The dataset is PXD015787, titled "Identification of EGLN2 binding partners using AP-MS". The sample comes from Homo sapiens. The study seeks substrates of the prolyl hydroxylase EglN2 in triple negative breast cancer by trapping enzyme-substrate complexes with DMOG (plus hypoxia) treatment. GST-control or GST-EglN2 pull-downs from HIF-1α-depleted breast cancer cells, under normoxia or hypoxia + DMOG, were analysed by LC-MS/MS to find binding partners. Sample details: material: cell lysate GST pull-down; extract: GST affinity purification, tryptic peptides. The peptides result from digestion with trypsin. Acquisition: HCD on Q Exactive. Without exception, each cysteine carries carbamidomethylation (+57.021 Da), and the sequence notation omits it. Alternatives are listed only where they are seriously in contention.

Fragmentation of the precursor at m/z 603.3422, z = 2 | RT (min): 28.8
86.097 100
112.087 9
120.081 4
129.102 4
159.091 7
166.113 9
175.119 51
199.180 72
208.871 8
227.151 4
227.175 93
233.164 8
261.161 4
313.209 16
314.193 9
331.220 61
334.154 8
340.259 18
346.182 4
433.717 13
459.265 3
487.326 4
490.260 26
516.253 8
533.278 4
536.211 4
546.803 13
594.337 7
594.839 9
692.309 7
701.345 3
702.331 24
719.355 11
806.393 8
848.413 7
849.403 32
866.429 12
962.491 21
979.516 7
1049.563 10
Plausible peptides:
  LLIFWSDRR | 99%
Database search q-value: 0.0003 | Source protein: Prolyl hydroxylase EGLN2 (EGLN2, Q96KS0) | Location: 347-355 | Protein's organism: Homo sapiens | Neutral mass: 1204.670 Da | Order taken from the database: S6-D7
Marked peaks:
mz,ion
175.119,y1
331.220,y2
533.278,y4
719.355,y5
866.429,y6
433.717,y6^2
979.516,y7
490.260,y7^2
546.803,y8^2
227.175,b2
340.259,b3
487.326,b4
313.209,y2-18
314.193,y2-17
516.253,y4-17
701.345,y5-18
702.331,y5-17
848.413,y6-18
849.403,y6-17
962.491,y7-17
199.180,a2
594.337,p-18^2
233.164,int(IF-28)
261.161,int(IF)
334.154,int(FW)
536.211,int(FWSD)
86.097,imm L/I
112.087,imm R-17
120.081,imm F
159.091,imm W
594.839,p-18^2 13C